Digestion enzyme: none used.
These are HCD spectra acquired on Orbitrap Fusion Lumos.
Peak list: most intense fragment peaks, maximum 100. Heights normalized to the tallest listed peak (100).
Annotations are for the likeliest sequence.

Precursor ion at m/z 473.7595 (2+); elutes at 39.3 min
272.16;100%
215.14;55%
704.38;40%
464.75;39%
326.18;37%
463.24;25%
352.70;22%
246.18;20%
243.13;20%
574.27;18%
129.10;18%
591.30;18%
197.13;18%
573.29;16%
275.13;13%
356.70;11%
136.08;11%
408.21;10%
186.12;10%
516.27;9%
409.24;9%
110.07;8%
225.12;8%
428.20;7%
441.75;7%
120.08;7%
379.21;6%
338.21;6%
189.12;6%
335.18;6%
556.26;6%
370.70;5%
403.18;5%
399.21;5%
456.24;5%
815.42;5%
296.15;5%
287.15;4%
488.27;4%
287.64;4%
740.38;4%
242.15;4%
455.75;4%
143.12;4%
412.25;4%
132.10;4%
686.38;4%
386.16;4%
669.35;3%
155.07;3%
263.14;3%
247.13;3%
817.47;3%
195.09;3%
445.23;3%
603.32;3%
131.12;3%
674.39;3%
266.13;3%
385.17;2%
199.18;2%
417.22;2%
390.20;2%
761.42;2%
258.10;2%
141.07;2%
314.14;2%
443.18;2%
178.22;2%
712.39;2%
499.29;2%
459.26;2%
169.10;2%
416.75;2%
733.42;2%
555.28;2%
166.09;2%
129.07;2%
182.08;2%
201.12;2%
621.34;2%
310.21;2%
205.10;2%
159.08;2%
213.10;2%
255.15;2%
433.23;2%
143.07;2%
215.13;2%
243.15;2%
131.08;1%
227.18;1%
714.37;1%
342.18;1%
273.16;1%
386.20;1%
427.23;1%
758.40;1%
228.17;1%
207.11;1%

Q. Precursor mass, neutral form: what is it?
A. First m/z − 1.00728, then × 2: 945.504 Da.

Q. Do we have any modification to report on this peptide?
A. No modification to report.

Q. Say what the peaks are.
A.
110.07	imm(H)
132.10	y_1
189.12	y_2
195.09	int HG
199.18	int LL-CO
215.14	a_2
225.12	b_2-H2O
227.18	int LL
242.15	int LQ
243.13	b_2
247.13	int HH-CO
266.13	int QH
275.13	int HH
287.64	y_5-NH3++
296.15	y_5++
326.18	y_3
338.21	b_3-H2O
352.70	y_6++
370.70	b_6-H2O++
379.21	int LQH
399.21	b_7-H2O++
403.18	int QHH
408.21	b_7++
409.24	y_7++
445.23	y_4-H2O
463.24	y_4
464.75	parent-H2O++
516.27	int LQHH
574.27	y_5-NH3
591.30	y_5
603.32	b_5-H2O
621.34	b_5
704.38	y_6
740.38	b_6-H2O
758.40	b_6
815.42	b_7
817.47	y_7

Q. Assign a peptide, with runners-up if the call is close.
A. ELLQHHGL
Match confidence: near certain, 99%

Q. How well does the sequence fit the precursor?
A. The calculated m/z equals 473.7589; accordingly, the error equals +1.3 ppm.

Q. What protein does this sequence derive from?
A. Stabilin-1 (STAB1, Q9NY15), residues 1146 to 1153.

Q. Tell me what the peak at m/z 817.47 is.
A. m/z 817.47 corresponds to y_7, i.e. the last 7 residues (LLQHHGL), charge 1+.

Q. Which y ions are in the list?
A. y1, y2, y3, y4, y5, y6 and y7.